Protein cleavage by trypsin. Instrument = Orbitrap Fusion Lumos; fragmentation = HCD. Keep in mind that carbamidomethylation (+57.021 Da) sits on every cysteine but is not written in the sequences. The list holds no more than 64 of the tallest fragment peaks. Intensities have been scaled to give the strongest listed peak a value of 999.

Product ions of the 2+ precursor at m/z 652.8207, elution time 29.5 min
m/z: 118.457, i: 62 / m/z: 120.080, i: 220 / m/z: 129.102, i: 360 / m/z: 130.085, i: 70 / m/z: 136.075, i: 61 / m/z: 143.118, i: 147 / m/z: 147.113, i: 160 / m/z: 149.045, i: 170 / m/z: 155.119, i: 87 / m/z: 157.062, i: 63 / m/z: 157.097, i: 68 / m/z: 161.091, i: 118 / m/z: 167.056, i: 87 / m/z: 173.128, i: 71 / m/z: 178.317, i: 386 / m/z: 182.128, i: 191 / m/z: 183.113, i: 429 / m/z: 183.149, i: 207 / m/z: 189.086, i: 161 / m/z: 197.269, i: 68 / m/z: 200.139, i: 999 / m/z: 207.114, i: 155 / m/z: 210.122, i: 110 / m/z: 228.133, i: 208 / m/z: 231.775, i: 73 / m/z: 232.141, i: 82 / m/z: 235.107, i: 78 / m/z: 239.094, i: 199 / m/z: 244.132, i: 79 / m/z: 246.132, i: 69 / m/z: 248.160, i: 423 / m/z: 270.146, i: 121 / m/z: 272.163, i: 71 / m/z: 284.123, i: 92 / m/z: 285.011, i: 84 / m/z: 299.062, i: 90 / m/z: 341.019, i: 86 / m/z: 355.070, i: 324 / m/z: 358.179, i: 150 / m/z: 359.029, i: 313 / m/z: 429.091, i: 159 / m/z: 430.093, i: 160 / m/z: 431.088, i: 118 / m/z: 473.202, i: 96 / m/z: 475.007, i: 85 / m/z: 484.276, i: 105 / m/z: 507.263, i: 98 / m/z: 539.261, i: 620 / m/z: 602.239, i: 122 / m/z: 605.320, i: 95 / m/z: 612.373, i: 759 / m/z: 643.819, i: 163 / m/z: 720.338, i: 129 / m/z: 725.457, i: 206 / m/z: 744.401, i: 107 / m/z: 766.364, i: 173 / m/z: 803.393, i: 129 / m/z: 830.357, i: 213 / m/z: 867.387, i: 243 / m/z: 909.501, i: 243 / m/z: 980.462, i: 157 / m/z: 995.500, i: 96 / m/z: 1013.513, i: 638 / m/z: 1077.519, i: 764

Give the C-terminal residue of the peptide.
Lysine (K).

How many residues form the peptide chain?
11 residues long.

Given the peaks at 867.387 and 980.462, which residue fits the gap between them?
The two peaks differ by 113.075; this matches leucine or isoleucine (L/I), residue mass 113.084.

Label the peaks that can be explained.
- 147.113: y1 +K
- 248.160: y2 +T
- 605.320: y5 +EID
- 720.338: y6 +D
- 867.387: y7 +M[Oxidation]
- 980.462: y8 +L
- 1077.519: y9 +P
- 539.261: y9^2
- 228.133: b2 +QV
- 129.102: y1-H2O
- 130.085: y1-NH3
- 1013.513: y9-CH4SO
- 507.263: y9-CH4SO^2
- 210.122: b2-H2O
- 200.139: a2
- 643.819: parent-H2O^2
- 358.179: int. PLM[Oxidation]

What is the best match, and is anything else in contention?
QVPLM[Oxidation]DEIDTK - 0.99

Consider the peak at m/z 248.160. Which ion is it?
The peak at m/z 248.160 comes from y2, that is, the last 2 residues (TK), charge 1+.